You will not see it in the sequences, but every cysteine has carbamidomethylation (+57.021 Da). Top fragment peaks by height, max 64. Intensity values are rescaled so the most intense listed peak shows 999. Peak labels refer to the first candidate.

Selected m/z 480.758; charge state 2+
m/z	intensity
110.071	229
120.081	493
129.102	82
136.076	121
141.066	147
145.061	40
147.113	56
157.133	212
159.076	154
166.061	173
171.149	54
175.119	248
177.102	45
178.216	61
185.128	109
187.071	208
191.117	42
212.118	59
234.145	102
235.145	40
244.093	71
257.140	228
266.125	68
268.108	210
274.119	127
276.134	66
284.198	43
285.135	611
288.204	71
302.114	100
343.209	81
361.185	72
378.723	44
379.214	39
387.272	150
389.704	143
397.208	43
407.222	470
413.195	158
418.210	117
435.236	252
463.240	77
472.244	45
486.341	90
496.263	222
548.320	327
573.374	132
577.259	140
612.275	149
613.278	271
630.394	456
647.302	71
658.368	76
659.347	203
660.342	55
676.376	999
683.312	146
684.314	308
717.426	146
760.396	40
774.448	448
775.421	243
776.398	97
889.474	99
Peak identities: 175.119 y1 +R, 288.204 y2 +L, 387.272 y3 +V, 486.341 y4 +V, 573.374 y5 +S, 630.394 y6 +G, 717.426 y7 +S, 774.448 y8 +G, 889.474 y9 +D, 187.071 b2 +AD, 244.093 b3 +G, 378.723 y8-H2O²⁺, 379.214 y8-NH3²⁺, 159.076 a2, 472.244 precursor-NH3²⁺
Candidate sequences: {"ADGSGSVVLR": "99%"}
Modified residues: none; Molecular formula: C39H69N13O15; Monoisotopic mass: 959.5036 Da; Share of listed intensity explained: 22%; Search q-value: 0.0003; Precursor neutral mass: 959.501 Da

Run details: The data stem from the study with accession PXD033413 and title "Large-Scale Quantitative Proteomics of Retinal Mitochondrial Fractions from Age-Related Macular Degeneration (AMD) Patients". Sample source (organism): Homo sapiens. Recorded for this sample: material: retinal pigment epithelium, organelle-enriched fraction; clinical group: early AMD (Minnesota Grading System stage 2). Protein digestion was performed with trypsin. Data were collected on Orbitrap Fusion Lumos.